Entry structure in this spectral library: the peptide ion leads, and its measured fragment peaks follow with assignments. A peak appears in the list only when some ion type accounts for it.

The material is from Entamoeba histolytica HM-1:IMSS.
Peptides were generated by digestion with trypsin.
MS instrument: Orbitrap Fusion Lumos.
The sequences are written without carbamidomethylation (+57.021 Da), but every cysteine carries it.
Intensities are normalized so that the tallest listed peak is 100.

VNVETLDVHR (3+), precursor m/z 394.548
175.119 58 y1
186.124 90 a2
197.092 29 b2-NH3
214.119 66 b2
312.177 32 y2
320.185 50 y5++
411.246 53 y3
526.272 100 y4
639.357 36 y5
740.403 82 y6
869.447 72 y7
Match confidence: 99%

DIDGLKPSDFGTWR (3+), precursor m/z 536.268
159.091 4 immonium W
175.119 5 y1
201.123 100 a2
229.118 10 b2
242.186 4 int(LK)
361.199 2 y2
401.168 2 b4
462.248 2 y3
483.228 3 y8++
519.266 11 y4
538.767 3 y9-NH3++
547.276 9 y9++
614.351 2 a6
624.338 4 b6-H2O
625.318 2 b6-NH3
632.327 2 y11++
642.345 9 b6
666.336 13 y5
689.840 8 y12++
781.363 3 y6
868.399 5 y7
941.460 3 b9
947.434 6 y8-H2O
965.447 75 y8
1093.543 3 y9
Match confidence: 99%

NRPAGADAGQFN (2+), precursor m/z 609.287
133.061 48 y1
254.125 17 b2-NH3
263.103 26 y2-NH3
271.152 17 b2
280.129 42 y2
341.668 10 b7++
377.186 12 b8++
397.184 12 b9-NH3++
405.695 11 b9++
567.299 13 b6
682.327 61 b7
753.362 30 b8
810.385 24 b9
910.452 41 a10
938.442 100 b10
Match confidence: 99%